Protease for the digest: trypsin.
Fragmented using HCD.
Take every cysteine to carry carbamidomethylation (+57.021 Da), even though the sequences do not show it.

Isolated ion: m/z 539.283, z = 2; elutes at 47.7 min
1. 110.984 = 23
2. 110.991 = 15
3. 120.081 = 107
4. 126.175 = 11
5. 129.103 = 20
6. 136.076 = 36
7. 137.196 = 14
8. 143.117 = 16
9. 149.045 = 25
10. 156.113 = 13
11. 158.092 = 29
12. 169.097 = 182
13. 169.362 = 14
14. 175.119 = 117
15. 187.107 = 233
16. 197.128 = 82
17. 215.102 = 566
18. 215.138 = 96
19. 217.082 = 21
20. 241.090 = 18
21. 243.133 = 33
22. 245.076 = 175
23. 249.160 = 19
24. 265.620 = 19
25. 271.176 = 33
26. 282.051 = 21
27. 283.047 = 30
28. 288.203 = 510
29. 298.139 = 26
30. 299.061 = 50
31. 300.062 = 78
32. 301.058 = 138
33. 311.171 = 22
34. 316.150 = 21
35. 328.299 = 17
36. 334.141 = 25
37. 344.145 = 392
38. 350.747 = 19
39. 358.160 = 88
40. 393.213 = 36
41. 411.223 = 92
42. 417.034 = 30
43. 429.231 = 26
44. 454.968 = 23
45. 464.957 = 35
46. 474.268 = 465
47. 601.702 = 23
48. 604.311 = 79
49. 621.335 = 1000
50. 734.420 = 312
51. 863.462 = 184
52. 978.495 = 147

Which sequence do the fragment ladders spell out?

The neutral mass calculated from the precursor m/z 539.283 and charge 2+ is 1076.551 Da.

y ladder, starting at 19.018 for water plus a proton, read from the C-terminus:
y1 175.119: +156.101 = R
y2 288.203: +113.084 = L/I
y? 474.268: +186.065 = maybe W, or A + D, or E + G; order not shown
y? 621.335: +147.067 = F
y? 734.420: +113.085 = L/I
y? 863.462: +129.042 = E
y? 978.495: +115.033 = D
Interval from the last y ion to the full peptide (MH+): 99.06 = V

From the N-terminus, the b series, with one proton (1.007) as its origin:
b2 215.102: +214.095 = maybe D + V; order not shown
b3 344.145: +129.043 = E

Reading, N- to C-terminus: VDELF<gap 186.065>LR (unresolved stretches are given as masses). Each L may be isoleucine.

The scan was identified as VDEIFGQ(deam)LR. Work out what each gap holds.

GQ(deam) weighs 186.064, for the gap of 186.065.
Calculated mass 1076.550 Da; observed 1076.551 Da.

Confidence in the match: almost certain, 99%
Annotated peaks: 120.08 [imm F], 158.09 [y1-NH3], 175.12 [y1], 187.11 [a2], 215.10 [b2], 215.14 [internal EI-CO], 217.08 [internal DE-CO], 243.13 [internal EI], 245.08 [internal DE], 271.18 [y2-NH3], 288.20 [y2], 311.17 [y5^2+], 316.15 [a3], 334.14 [internal FGQ(deam)], 344.15 [b3], 358.16 [internal DEI], 474.27 [y4], 604.31 [y5-NH3], 621.34 [y5], 734.42 [y6], 863.46 [y7], 978.50 [y8]